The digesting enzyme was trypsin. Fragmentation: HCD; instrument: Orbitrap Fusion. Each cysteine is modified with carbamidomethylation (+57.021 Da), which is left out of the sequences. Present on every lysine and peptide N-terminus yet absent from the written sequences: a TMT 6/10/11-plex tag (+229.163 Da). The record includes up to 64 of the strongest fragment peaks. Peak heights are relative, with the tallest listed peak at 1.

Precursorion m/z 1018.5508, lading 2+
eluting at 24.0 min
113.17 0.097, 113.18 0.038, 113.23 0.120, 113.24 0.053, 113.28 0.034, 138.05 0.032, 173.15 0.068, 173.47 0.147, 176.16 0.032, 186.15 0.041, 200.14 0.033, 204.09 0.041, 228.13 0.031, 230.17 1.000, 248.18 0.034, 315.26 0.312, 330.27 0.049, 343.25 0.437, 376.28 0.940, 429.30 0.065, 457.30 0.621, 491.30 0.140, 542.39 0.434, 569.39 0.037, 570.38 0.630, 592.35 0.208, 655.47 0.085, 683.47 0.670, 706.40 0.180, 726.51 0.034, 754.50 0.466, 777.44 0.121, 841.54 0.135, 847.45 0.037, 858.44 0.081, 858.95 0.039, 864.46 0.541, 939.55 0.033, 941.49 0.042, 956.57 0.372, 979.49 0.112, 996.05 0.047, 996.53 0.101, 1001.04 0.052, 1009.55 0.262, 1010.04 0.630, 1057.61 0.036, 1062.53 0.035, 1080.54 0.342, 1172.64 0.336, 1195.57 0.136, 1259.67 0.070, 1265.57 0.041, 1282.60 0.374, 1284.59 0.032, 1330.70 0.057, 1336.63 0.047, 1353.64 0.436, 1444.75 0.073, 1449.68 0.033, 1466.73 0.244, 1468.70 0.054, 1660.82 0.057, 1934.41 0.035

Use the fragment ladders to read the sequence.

The precursor appears at m/z 1018.5508 with charge 2+; its neutral mass is 2035.087 Da.

y ladder from the C-terminus, baseline water + proton = 19.018:
y1 376.28: +357.26 = K(+229.16)
y2 491.30: +115.02 = D
y3 592.35: +101.05 = T
y4 706.40: +114.05 = N
y5 777.44: +71.04 = A
y6 864.46: +87.02 = S
y7 979.49: +115.03 = D
y8 1080.54: +101.05 = T
y9 1195.57: +115.03 = tentatively D
y10 1282.60: +87.03 = S
y11 1353.64: +71.04 = A
y12 1466.73: +113.09 = L/I
What is left from the last y ion to MH+: 569.36 = a gap of unknown composition

For the b series, read from the N-terminus and start from a proton (1.007):
b1 343.25: +342.24 = L/I with the terminal +229.16
b2 457.30: +114.05 = N
b3 570.38: +113.08 = L/I
b4 683.47: +113.09 = L/I
b5 754.50: +71.03 = A
b6 841.54: +87.04 = S
b7 956.57: +115.03 = tentatively D
b8 1057.61: +101.04 = T
b9 1172.64: +115.03 = D
b10 1259.67: +87.03 = S
b11 1330.70: +71.03 = A
b12 1444.75: +114.05 = N
b14 1660.82: +216.07 = perhaps D + T, or E + S (order unknown)
MH+ less water exceeds the last b ion by 357.26, corresponding to K(+229.16)

Sequence with mass gaps: LNLLAS<gap 115.03>TDSANTDK. I and L are not distinguished.

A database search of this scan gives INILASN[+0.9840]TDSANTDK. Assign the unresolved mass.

115.03 = N[+0.9840] (calculated 115.027)
Peptide mass: 2035.084 Da (calculated).

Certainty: 0.99
Fragment annotation: 376.28: y1, 491.30: y2, 592.35: y3, 706.40: y4, 777.44: y5, 864.46: y6, 979.49: y7, 1080.54: y8, 1195.57: y9, 1282.60: y10, 1353.64: y11, 1466.73: y12, 343.25: b1, 457.30: b2, 570.38: b3, 683.47: b4, 754.50: b5, 841.54: b6, 956.57: b7, 1057.61: b8, 1172.64: b9, 1259.67: b10, 1330.70: b11, 1444.75: b12, 1660.82: b14, 1062.53: y8-H2O, 1265.57: y10-NH3, 1449.68: y12-NH3, 939.55: b7-NH3, 315.26: a1, 429.30: a2, 542.39: a3, 655.47: a4, 726.51: a5, 1009.55: p-H2O 2+, 1010.04: p-NH3 2+, 200.14: internal NI-CO, 228.13: internal NI, 230.17: tag ion